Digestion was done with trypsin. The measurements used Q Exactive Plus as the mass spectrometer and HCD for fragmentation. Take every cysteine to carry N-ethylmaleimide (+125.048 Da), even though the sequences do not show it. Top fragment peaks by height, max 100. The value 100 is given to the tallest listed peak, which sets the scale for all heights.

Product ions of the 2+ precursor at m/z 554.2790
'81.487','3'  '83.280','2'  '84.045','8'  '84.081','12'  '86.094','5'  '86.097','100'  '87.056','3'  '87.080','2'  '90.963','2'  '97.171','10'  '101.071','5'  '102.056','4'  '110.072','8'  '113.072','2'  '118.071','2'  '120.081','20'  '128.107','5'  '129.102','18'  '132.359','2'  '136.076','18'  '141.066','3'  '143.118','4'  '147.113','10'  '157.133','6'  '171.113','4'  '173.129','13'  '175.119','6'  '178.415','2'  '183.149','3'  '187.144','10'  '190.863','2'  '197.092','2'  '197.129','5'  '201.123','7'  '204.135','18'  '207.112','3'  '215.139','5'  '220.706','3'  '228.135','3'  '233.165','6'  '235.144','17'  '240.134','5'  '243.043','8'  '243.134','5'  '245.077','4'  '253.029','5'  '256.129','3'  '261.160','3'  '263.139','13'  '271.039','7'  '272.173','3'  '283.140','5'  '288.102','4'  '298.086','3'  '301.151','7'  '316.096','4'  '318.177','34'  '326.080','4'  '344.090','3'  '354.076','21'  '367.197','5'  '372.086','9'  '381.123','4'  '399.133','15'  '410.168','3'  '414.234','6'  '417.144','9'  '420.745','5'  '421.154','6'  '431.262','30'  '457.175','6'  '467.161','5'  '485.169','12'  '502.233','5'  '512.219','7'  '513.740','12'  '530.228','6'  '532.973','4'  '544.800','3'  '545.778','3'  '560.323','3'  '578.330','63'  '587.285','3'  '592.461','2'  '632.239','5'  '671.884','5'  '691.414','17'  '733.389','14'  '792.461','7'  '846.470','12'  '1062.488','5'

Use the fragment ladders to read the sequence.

The precursor's neutral mass is 1106.543 Da, given m/z 554.2790 and charge 2+.

The y series is read from the C-terminus and starts from water plus a proton (19.018):
y1 147.113: +128.095 = K
y2 204.135: +57.022 = G
y3 318.177: +114.042 = N
y4 431.262: +113.085 = L/I
y5 578.330: +147.068 = F
y6 691.414: +113.084 = L/I
y7 792.461: +101.047 = T
Beyond the last y ion, up to the whole peptide (MH+): 315.09 = a gap that may be C(+125.05) + S (this step gives no order)

Stepping through the b ions from the N-terminus, beginning from a proton (1.007):
b2 316.096: +315.089 = a gap that may be C(+125.05) + S (this step gives no order)
b3 417.144: +101.048 = T
b4 530.228: +113.084 = L/I

Together the steps give <315.089>TLFLNGK, with each open stretch written as its mass. Mass does not tell L from I, so L stands for either.

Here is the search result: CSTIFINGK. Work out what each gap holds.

315.089 = C[Nethylmaleimide]S (calculated 315.089)
Peptide mass: 1106.543 Da (calculated).

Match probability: 99%
Fragment assignments: 147.113 y1, 204.135 y2, 318.177 y3, 431.262 y4, 578.330 y5, 691.414 y6, 792.461 y7, 316.096 b2, 417.144 b3, 530.228 b4, 129.102 y1-H2O, 301.151 y3-NH3, 414.234 y4-NH3, 298.086 b2-H2O, 399.133 b3-H2O, 512.219 b4-H2O, 288.102 a2, 502.233 a4, 187.144 TI-CO internal, 197.129 TI-H2O internal, 215.139 TI internal, 228.135 IN internal, 233.165 IF-CO internal, 261.160 IF internal, 84.081 immonium K-NH3, 86.097 immonium L/I, 87.056 immonium N, 120.081 immonium F